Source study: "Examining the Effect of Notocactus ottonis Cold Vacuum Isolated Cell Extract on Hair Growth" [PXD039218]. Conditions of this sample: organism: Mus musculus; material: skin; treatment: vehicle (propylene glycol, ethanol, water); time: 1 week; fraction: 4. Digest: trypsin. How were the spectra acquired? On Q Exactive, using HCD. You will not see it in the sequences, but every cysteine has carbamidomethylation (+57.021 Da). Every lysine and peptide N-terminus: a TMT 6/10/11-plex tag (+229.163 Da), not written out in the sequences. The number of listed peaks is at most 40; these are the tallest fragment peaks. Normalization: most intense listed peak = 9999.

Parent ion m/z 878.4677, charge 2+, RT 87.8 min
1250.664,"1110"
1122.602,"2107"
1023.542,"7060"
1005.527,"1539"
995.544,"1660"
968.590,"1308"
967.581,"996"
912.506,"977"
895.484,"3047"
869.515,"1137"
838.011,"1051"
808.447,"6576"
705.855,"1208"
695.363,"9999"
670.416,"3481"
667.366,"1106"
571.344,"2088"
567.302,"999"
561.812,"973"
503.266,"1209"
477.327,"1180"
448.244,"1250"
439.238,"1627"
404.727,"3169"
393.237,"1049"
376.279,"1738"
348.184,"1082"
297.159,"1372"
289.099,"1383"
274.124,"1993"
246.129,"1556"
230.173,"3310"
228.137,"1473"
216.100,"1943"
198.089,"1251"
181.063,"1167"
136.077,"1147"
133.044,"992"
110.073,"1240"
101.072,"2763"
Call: YSSQLSQVQCLIT, high
Mods: only the fixed ones; Intensity explained: 66%; Backbone bonds with an ion: 8 of 12; Peptide ends: one end was not made by the enzyme
Peaks accounted for: 101.072 is imm. Q, 133.044 is imm. C(cam), 136.077 is imm. Y, 198.089 is int. SQ-H2O, 216.100 is int. SQ, 228.137 is int. QV, 230.173 is tag ion, 246.129 is int. CL-CO, 274.124 is int. CL, 289.099 is int. QC, 393.237 is b1, 567.302 is b3, 667.366 is a4, 695.363 is b4, 808.447 is b5, 895.484 is b6, 995.544 is a7, 1005.527 is b7-H2O, 1023.542 is b7, 1122.602 is b8, 1250.664 is b9